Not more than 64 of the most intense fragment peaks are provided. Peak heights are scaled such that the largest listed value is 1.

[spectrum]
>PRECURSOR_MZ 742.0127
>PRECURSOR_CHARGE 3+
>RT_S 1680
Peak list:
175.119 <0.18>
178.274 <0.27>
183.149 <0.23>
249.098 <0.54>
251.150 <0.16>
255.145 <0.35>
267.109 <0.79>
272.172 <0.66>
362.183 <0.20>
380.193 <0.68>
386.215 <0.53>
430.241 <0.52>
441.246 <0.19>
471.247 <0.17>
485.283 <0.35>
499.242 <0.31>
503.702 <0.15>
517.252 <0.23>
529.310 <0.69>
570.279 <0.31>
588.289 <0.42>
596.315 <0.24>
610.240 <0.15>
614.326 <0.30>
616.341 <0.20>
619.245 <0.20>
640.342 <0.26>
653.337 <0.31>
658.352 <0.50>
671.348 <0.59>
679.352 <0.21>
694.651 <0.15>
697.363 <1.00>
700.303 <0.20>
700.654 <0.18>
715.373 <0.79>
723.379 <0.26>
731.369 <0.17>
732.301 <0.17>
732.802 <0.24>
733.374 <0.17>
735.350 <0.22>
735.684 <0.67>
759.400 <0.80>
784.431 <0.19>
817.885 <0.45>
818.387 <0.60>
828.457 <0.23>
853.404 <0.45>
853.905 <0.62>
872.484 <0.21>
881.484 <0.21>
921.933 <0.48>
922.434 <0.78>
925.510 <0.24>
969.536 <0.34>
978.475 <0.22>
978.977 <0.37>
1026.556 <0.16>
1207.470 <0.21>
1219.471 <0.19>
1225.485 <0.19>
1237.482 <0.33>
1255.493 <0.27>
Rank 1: EHLHAPEEGSSGPLTEVGTPR with an aluminium ion in place of three protons (+23.958 Da); the site is not settled [90%]
Organism: Saccharomyces cerevisiae
Matched peaks:
y1	175.119
y2	272.172
y4	430.241
y5	529.310
y6	658.352
y7	759.400
y8	872.484
y9	969.536
y10	1026.556
b2	267.109
b3	380.193
b4	517.252
b5	588.289
b12	1255.493
y2-NH3	255.145
y6-H2O	640.342
b2-H2O	249.098
b3-H2O	362.183
b4-H2O	499.242
b5-H2O	570.279
b9-H2O²⁺	503.702
b12-H2O	1237.482
b12-H2O²⁺	619.245
HL internal	251.150

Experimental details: Taxonomy: Saccharomyces cerevisiae. Crosslinking mass spectrometry was used to check the 3D organisation of the phosphorylated MCM2-7 double hexamer bound to Sld3-Sld7, especially the flexible Sld3/7 regions, in support of cryo-EM models. A single BS3-crosslinked preparation was digested and fractionated by size exclusion chromatography, and each fraction was analysed by LC-MS/MS, with some fractions injected twice. The sample: run type: fraction series; material: purified MCM2-7 double hexamer-Sld3/Sld7 protein complex; treatment: BS3 crosslinking; dose: 5 mM BS3; extract: tryptic peptides, size exclusion enriched crosslinked peptides; fraction: SEC fraction 9. Digestion was done with trypsin. What were the spectra measured on? Orbitrap Fusion Lumos.